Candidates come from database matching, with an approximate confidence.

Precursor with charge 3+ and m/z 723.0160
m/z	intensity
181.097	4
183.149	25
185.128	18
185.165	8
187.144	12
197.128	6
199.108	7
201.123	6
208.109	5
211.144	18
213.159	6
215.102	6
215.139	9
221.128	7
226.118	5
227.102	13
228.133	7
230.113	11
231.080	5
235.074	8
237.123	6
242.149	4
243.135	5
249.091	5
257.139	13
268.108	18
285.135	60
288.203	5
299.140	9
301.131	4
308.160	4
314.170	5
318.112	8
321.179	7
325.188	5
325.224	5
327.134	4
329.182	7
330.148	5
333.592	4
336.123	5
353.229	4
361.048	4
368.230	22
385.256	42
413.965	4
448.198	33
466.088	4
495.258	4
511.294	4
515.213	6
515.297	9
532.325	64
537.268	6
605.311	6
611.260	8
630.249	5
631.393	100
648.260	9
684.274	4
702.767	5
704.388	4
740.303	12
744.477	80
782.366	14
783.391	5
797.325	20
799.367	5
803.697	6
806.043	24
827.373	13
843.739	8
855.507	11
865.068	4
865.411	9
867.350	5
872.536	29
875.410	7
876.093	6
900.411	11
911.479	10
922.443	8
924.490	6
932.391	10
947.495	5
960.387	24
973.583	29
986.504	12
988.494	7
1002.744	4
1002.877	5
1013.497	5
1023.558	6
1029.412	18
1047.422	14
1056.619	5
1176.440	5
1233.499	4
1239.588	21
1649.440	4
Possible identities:
1) FHYYEGYSM[Oxidation]TQIVFPIR, probability 99%
Modified residues: oxidation on M9 | Chemical formula: C103H143N23O27S | Calculated mass: 2166.0244 Da | Error: +0.8 ppm | Explained intensity: 62% | Bonds covered: 14 of 16 | Organism: Chlorobaculum tepidum | Stretches of unproven order: F1-H2, I16-R17
Assignments:
m/z 631.393: y5
m/z 744.477: y6
m/z 532.325: y4
m/z 285.135: b2
m/z 385.256: y3
m/z 448.198: b3
m/z 973.583: y8
m/z 872.536: y7
m/z 183.149: internal-PI-CO
m/z 960.387: b7
m/z 368.230: y3-NH3
m/z 797.325: b6
m/z 1029.412: b8-H2O
m/z 211.144: internal-PI
m/z 1047.422: b8
m/z 257.139: a2
m/z 740.303: b5
m/z 230.113: internal-TQ
m/z 855.507: y7-NH3
m/z 932.391: a7
m/z 299.140: internal-YY-CO
m/z 515.297: y4-NH3
m/z 648.260: b10²⁺
m/z 611.260: b4
m/z 318.112: internal-SM[Oxidation]T-H2O
m/z 185.165: internal-IV-CO
m/z 235.074: internal-SM[Oxidation]
m/z 213.159: internal-IV
m/z 515.213: b8-H2O²⁺
m/z 336.123: internal-SM[Oxidation]T
m/z 231.080: internal-M[Oxidation]T-H2O
m/z 249.091: internal-M[Oxidation]T
m/z 1056.619: y9-CH4SO
m/z 1176.440: b9-H2O
m/z 288.203: y2
m/z 301.131: internal-HY
m/z 327.134: internal-YY
m/z 242.149: internal-QI
Apparently also in the isolation window: QPVPMTFKPEITFDDFQK/3 at m/z 723.36, with b2 226.118, b3 325.188, y4 537.268, y6 799.367, y7 900.411, y8 1013.497, y10 1239.588

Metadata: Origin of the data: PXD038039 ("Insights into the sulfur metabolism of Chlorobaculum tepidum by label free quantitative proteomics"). This one is from Chlorobaculum tepidum TLS. The sample: material: whole cell lysate; time: 40 hours post incubation. Protein cleavage by trypsin. The fragments were produced by HCD.